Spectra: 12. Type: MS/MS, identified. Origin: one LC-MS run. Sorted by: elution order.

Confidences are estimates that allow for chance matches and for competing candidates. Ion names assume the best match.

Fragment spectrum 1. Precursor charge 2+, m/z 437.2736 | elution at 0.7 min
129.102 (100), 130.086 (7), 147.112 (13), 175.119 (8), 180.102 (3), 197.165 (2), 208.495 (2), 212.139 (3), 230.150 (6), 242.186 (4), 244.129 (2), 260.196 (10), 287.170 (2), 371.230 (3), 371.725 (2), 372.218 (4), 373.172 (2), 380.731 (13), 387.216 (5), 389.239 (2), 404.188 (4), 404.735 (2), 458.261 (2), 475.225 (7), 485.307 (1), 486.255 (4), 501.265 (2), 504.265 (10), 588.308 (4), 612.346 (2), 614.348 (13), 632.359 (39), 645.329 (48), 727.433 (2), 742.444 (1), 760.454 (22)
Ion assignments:
129.10 y1-H2O
130.09 y1-NH3
147.11 y1
242.19 b2
244.13 internal KD
260.20 y2
371.23 y3-H2O
371.73 y6-H2O²⁺
373.17 internal KDE
380.73 y6²⁺
389.24 y3
485.31 b4
486.26 y4-H2O
501.27 internal KKDE
504.27 y4
614.35 b5
632.36 y5
727.43 b6
742.44 y6-H2O
760.45 y6
Candidate sequences:
1) IKKDELK (confidence 0.99)
Elemental formula: C39H72N10O12 | Protein match: U1 small nuclear ribonucleoprotein A (SNRPA, P09012) | Location: 21-27 | Order not shown by the fragments: none

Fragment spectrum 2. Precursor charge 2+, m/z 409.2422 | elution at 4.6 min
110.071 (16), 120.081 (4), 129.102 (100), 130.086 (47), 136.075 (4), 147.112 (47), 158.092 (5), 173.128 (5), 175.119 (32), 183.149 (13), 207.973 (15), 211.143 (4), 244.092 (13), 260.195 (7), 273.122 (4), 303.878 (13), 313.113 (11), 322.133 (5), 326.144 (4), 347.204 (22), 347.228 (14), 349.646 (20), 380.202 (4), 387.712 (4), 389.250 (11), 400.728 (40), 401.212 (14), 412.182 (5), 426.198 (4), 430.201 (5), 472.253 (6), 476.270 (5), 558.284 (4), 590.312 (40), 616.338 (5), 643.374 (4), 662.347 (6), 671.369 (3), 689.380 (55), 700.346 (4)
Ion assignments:
129.10 y1-H2O
130.09 y1-NH3
147.11 y1
211.14 b2-NH3
244.09 internal NE
260.20 y2
347.23 y3
400.73 precursor-NH3²⁺
476.27 y4
558.28 b5
590.31 y5
643.37 a6
671.37 b6
689.38 y6
Candidate sequences:
1) KVNESIK (confidence 0.99)
Elemental formula: C35H64N10O12 | Order not shown by the fragments: none

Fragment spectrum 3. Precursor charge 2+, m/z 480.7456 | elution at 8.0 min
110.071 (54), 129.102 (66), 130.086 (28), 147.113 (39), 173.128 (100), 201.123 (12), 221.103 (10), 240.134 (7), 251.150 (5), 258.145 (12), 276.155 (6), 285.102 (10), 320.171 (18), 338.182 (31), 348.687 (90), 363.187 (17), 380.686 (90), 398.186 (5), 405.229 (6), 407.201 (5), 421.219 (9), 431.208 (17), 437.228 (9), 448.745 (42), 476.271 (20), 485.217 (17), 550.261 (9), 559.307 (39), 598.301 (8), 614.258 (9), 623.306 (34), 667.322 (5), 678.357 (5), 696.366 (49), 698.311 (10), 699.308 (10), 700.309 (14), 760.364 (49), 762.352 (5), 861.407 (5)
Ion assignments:
110.07 immonium H
129.10 y1-H2O
130.09 y1-NH3
147.11 y1
173.13 a2
201.12 b2
251.15 internal LH
258.15 y2-H2O
276.16 y2
285.10 internal HM[Oxidation]
320.17 b3-H2O
338.18 b3
348.69 y6-CH4SO²⁺
363.19 y3
380.69 y6²⁺
398.19 internal LHM[Oxidation]
405.23 y7-CH4SO²⁺
421.22 b4-CH4SO
437.23 y7²⁺
448.75 precursor-CH4SO²⁺
476.27 y4
485.22 b4
559.31 y5-CH4SO
598.30 b5
623.31 y5
667.32 b6-H2O
696.37 y6-CH4SO
760.36 y6
Candidate sequences:
1) SLHM[Oxidation]LSEK (confidence 0.99)
Elemental formula: C40H69N11O14S | Protein match: Nebulette (NEBL, O76041) | Location: 865-872 | Order not shown by the fragments: none

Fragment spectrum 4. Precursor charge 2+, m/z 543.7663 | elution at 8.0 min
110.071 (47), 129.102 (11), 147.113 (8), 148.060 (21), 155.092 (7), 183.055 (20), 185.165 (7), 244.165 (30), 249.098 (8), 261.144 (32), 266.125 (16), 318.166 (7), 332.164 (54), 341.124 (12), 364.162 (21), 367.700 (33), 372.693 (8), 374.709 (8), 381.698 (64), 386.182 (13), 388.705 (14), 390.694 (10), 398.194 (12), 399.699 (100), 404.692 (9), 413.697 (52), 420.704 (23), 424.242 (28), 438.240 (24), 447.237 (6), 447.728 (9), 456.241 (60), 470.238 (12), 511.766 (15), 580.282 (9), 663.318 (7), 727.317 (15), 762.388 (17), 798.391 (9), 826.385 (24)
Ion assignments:
110.07 immonium H
148.06 y1
249.10 b2-NH3
261.14 y2
266.13 b2
364.16 b6²⁺
404.69 b7-H2O²⁺
413.70 b7²⁺
470.24 b8²⁺
511.77 precursor-CH4SO²⁺
580.28 b5
663.32 b6-CH4SO
727.32 b6
762.39 b7-CH4SO
798.39 a7
826.39 b7
Candidate sequences:
1) HQKGEM[Oxidation]VLE (confidence 0.99)
Elemental formula: C45H75N13O16S | Protein match: Sphingolipid delta(4)-desaturase DES1 (DEGS1, O15121) | Location: 315-323 | Order not shown by the fragments: H1-Q2, K3-E5

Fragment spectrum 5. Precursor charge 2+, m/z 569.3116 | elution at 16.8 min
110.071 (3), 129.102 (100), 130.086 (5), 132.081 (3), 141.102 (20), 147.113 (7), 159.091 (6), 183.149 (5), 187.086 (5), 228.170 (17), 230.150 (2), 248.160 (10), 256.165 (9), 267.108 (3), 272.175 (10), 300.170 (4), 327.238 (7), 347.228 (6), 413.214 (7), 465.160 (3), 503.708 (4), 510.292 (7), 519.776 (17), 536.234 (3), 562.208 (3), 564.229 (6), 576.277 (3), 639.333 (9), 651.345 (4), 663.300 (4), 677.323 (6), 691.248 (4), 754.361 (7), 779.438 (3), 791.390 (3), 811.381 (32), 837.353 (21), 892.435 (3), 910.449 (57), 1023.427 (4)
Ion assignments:
129.10 y1-H2O
130.09 y1-NH3
147.11 y1
230.15 y2-H2O
248.16 y2
639.33 y5
Candidate sequences:
1) KQLEDYLTK (confidence 0.90)
Elemental formula: C51H84N12O17 | Protein match: Phospholipase D1 (PLD1, Q13393) | Location: 181-189 | Order not shown by the fragments: K1-E4, D5-L7

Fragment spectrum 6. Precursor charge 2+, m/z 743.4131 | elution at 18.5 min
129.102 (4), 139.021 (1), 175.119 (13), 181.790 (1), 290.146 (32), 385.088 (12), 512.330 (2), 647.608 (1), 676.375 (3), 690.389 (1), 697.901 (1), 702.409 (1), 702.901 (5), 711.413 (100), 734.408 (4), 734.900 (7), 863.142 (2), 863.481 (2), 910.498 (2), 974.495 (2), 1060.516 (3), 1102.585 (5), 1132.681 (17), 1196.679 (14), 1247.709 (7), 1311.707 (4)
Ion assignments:
175.12 y1
290.15 y2
512.33 b4
711.41 precursor-CH4SO²⁺
734.41 precursor-H2O²⁺
734.90 precursor-NH3²⁺
910.50 y8-CH4SO
974.50 y8
1132.68 b10-CH4SO
1196.68 b10
1247.71 b11-CH4SO
1311.71 b11
Candidate sequences:
1) KQVRPM[Oxidation]LLVDDR (confidence 0.90)
Elemental formula: C63H112N20O19S | Protein match: Haloacid dehalogenase-like hydrolase domain-containing protein 2 (HDHD2, Q9H0R4) | Location: 86-97 | Order not shown by the fragments: K1-R4, P5-D10

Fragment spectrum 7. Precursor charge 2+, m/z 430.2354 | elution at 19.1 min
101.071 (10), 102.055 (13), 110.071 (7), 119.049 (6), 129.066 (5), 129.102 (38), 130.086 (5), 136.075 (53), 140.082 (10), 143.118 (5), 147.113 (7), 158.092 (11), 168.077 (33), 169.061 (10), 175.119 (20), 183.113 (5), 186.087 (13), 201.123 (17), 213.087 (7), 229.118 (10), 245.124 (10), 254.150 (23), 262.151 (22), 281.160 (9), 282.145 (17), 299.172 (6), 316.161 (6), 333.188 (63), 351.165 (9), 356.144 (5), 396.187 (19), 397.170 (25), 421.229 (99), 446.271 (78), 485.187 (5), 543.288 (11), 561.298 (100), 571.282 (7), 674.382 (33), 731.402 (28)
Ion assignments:
101.07 a1
158.09 a2
168.08 b2-H2O
169.06 b2-NH3
175.12 y1
186.09 b2
201.12 internal ID-CO
229.12 internal ID
245.12 y2-NH3
262.15 y2
281.16 b3-H2O
282.15 b3-NH3
299.17 b3
316.16 y3-NH3
333.19 y3
396.19 b4-H2O
397.17 b4-NH3
421.23 precursor-H2O²⁺
446.27 y4
543.29 y5-H2O
561.30 y5
674.38 y6
731.40 y7
Candidate sequences:
1) QGIDLASR (confidence 0.99)
Elemental formula: C35H62N12O13 | Protein match: Titin (TTN, Q8WZ42) | Location: 30410-30417 | Order not shown by the fragments: none

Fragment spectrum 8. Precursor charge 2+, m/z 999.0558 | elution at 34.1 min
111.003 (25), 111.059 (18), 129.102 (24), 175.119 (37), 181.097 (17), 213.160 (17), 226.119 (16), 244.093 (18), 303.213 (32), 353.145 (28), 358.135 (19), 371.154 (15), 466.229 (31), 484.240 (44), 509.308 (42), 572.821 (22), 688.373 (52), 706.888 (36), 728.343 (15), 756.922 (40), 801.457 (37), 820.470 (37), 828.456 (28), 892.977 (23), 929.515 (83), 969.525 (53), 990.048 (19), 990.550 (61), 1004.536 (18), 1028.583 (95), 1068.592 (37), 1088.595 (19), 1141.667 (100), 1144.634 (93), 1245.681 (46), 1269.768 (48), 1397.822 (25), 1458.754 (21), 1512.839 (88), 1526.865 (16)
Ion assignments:
175.12 y1
213.16 b2
303.21 y2
688.37 y6
728.34 b6
801.46 y7
828.46 y14²⁺
892.98 y15²⁺
929.52 y8
969.53 b8
990.05 precursor-H2O²⁺
990.55 precursor-NH3²⁺
1028.58 y9
1068.59 b9
1141.67 y10
1269.77 y11
1397.82 y12
1526.87 y13
Candidate sequences:
1) VLEEEQKLVQLGQAEKR (confidence 0.99)
Elemental formula: C86H149N25O29 | Protein match: Ubiquinone biosynthesis protein COQ9, mitochondrial (COQ9, O75208) | Location: 160-176 | Order not shown by the fragments: V1-L2, G12-E15

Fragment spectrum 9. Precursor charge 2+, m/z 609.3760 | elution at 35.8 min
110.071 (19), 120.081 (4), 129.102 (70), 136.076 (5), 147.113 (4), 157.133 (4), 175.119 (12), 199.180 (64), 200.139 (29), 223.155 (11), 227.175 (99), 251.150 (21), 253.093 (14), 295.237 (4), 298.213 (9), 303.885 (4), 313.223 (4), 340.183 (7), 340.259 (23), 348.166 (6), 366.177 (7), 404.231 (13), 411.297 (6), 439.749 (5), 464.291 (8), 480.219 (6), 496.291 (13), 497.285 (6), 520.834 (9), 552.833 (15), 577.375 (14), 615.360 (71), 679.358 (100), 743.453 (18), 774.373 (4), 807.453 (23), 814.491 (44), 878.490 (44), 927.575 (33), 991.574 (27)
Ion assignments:
120.08 immonium F
175.12 y1
199.18 a2
200.14 internal AK
227.18 b2
298.21 internal LIA
313.22 internal IAK
340.18 y5²⁺
340.26 b3
404.23 y6²⁺
411.30 b4
439.75 y7²⁺
464.29 y8-CH4SO²⁺
496.29 y8²⁺
520.83 y9-CH4SO²⁺
552.83 y9²⁺
577.38 precursor-CH4SO²⁺
615.36 y5-CH4SO
679.36 y5
743.45 y6-CH4SO
807.45 y6
814.49 y7-CH4SO
878.49 y7
927.58 y8-CH4SO
991.57 y8
Candidate sequences:
1) ILIAKPIM[Oxidation]FR (confidence 0.99)
Elemental formula: C58H100N14O12S | Protein match: Ras GTPase-activating protein-binding protein 2 (G3BP2, Q9UN86) | Location: 388-397 | Order not shown by the fragments: P6-F9

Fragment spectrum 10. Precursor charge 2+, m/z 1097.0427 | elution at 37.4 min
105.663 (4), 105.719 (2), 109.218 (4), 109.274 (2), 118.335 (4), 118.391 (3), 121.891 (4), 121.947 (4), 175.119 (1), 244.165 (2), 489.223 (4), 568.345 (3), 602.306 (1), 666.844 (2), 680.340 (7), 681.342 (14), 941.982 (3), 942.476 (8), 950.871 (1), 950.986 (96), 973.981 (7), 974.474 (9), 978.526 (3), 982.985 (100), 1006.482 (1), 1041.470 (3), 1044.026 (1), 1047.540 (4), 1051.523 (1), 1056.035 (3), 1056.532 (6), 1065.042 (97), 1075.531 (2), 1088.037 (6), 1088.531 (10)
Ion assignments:
175.12 y1
489.22 y4
602.31 y5
666.84 y11²⁺
950.99 y17-CH4SO²⁺
973.98 y17-H2O²⁺
974.47 y17-NH3²⁺
982.99 y17²⁺
1065.04 precursor-CH4SO²⁺
1088.04 precursor-H2O²⁺
1088.53 precursor-NH3²⁺
Candidate sequences:
1) LDPTGTFEKEM[Oxidation]IGRIPC[Carbamidomethyl]GR (confidence 0.90)
Elemental formula: C93H153N27O30S2 | Protein match: 2,4-dienoyl-CoA reductase [(3E)-enoyl-CoA-producing], mitochondrial (DECR1, Q16698) | Location: 252-270 | Order not shown by the fragments: L1-D2, P3-E8, K9-R14, P16-G18

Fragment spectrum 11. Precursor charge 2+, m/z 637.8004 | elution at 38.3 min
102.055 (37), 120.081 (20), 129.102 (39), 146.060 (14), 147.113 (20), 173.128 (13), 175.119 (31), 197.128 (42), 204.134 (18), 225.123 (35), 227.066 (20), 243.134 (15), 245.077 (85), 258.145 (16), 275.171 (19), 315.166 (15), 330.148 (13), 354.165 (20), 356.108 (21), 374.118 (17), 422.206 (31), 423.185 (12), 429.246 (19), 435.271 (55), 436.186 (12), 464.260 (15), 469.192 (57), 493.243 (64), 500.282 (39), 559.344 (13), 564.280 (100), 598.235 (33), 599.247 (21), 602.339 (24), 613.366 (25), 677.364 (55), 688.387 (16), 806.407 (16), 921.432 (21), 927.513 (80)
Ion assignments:
102.06 immonium E
129.10 y1-H2O
147.11 y1
197.13 a2
225.12 b2
227.07 internal ED-H2O
243.13 internal LE
245.08 internal ED
258.15 y2-NH3
275.17 y2
354.17 b3
356.11 internal EDE-H2O
374.12 internal EDE
422.21 y3
429.25 y4-CH4SO
469.19 b4
493.24 y4
500.28 y5-CH4SO
564.28 y5
598.24 b5
613.37 y6-CH4SO
677.36 y6
806.41 y7
921.43 y8
Candidate sequences:
1) [Gln->pyro-Glu]-QLEDELAAM[Oxidation]QK (confidence 0.99)
Elemental formula: C53H87N13O21S | Protein match: Tropomyosin alpha-3 chain (TPM3, P06753) | Location: 39-49 | Order not shown by the fragments: Q1-L2

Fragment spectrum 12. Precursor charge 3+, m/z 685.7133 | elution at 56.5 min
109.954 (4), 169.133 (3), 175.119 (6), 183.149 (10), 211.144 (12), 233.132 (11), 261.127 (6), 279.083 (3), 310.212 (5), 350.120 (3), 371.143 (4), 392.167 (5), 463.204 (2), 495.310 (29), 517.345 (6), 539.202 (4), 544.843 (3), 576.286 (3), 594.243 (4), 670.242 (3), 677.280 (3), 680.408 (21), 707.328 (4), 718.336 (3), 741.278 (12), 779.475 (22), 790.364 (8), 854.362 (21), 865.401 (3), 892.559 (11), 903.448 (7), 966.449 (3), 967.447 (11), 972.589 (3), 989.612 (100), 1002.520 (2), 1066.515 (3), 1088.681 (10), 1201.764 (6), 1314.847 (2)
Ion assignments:
175.12 y1
183.15 internal PL-CO
211.14 internal PL
233.13 a2
261.13 b2
279.08 internal MM[Oxidation]
310.21 internal LVP
350.12 internal M[Oxidation]MA
392.17 b3
463.20 internal M[Oxidation]MAL
495.31 y8²⁺
517.35 y4
539.20 b4
544.84 y9²⁺
670.24 b5
677.28 b6-CH4SO
680.41 y5
741.28 b6
779.48 y6
790.36 b7-CH4SO
854.36 b7
892.56 y7
903.45 b8-CH4SO
967.45 b8
972.59 y8-NH3
989.61 y8
1002.52 b9-CH4SO
1066.52 b9
1088.68 y9
1201.76 y10
1314.85 y11
Candidate sequences:
1) M[Oxidation]LMM[Oxidation]MALLVPLVYTIKR (confidence 0.90)
2) M[Oxidation]LMMM[Oxidation]ALLVPLVYTIKR (confidence 0.05)
Elemental formula: C93H163N21O22S4 | Protein match: Cytochrome c1, heme protein, mitochondrial (CYC1, P08574) | Location: 292-308 | Order not shown by the fragments: M1-L2, T14-K16

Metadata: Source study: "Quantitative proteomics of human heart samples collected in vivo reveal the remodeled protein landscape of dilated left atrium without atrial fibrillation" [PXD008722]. Sample origin: Homo sapiens. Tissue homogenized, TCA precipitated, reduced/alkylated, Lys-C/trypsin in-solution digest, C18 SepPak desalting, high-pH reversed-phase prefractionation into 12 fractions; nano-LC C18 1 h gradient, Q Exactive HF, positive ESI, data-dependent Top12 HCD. Proteins were cut into peptides with trypsin. Fragmentation used: HCD.